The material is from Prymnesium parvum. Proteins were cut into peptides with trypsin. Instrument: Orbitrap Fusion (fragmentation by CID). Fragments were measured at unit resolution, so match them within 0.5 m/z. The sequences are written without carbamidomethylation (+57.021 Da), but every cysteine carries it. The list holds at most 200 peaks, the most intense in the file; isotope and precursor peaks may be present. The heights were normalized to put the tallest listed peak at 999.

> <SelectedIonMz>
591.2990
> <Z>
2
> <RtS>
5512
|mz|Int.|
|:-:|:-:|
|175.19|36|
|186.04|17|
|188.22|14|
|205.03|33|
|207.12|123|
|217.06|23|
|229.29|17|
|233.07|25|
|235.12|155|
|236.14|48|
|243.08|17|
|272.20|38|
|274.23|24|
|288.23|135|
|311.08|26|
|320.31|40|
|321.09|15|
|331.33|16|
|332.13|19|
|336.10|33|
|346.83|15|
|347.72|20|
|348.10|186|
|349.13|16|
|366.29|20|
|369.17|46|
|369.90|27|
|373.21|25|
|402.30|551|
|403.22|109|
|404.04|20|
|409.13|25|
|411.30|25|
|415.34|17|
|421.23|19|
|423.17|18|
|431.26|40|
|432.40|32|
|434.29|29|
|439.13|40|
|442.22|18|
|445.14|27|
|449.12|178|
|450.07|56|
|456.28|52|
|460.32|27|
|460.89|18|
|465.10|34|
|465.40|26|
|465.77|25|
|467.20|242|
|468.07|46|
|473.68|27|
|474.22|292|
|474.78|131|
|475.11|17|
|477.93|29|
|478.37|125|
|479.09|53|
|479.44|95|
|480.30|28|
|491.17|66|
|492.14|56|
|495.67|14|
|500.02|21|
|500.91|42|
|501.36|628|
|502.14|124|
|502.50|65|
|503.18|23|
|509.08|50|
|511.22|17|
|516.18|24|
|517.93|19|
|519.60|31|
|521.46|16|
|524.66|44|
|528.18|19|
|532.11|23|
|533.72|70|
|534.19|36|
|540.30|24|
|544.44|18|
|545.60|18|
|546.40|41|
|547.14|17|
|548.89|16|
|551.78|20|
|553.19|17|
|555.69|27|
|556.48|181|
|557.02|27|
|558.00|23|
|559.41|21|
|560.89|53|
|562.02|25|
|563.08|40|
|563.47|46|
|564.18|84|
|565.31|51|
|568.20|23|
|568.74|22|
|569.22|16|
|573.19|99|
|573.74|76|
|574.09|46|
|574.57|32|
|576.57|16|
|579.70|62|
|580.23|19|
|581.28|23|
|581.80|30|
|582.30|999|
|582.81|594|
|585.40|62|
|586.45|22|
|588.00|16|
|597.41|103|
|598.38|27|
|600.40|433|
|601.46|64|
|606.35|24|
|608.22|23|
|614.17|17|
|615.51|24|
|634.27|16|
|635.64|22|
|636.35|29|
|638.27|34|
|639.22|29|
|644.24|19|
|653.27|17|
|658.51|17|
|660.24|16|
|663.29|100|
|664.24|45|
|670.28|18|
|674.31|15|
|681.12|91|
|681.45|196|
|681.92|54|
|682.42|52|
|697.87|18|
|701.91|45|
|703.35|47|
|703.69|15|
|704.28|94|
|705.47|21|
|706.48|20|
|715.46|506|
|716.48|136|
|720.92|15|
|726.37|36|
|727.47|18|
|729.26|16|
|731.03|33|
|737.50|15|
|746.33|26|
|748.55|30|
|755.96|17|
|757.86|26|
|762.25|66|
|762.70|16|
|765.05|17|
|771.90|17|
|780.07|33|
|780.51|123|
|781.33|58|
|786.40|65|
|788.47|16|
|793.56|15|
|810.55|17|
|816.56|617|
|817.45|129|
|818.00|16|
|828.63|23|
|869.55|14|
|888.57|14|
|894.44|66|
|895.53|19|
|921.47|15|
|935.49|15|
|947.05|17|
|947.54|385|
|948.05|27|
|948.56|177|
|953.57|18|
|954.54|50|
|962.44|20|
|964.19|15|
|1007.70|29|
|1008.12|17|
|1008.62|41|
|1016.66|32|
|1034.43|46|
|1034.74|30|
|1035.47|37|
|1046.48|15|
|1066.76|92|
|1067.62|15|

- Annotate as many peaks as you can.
  175.19: y1+, 288.23: y2+, 402.30: y3+, 501.36: y4+, 600.40: y5+, 715.46: y6+, 816.56: y7+, 947.54: y8+, 474.22: y8++, 235.12: b2+, 467.20: b4+, 681.45: b6+, 780.51: b7+, 894.44: b8+, 348.10: b3-H2O+, 449.12: b4-H2O+, 564.18: b5-H2O+, 663.29: b6-H2O+, 207.12: a2+, 403.22: y3+ isotope, 450.07: b4-H2O+ isotope, 468.07: b4+ isotope, 601.46: y5+ isotope, 664.24: b6-H2O+ isotope, 716.48: y6+ isotope, 781.33: b7+ isotope, 817.45: y7+ isotope, 895.53: b8+ isotope

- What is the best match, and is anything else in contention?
  FSMTDVVNIR (99%)

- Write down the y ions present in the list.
  y1, y2, y3, y4, y5, y6, y7 and y8.

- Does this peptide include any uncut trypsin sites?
  No site was missed.

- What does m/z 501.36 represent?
  The ion at m/z 501.36 is y4+, corresponding to the last 4 residues (VNIR), charge 1+.

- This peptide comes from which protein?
  FAD-binding domain-containing protein (AB1Y20_020222, A0AB34JWZ8), residues 128 to 137.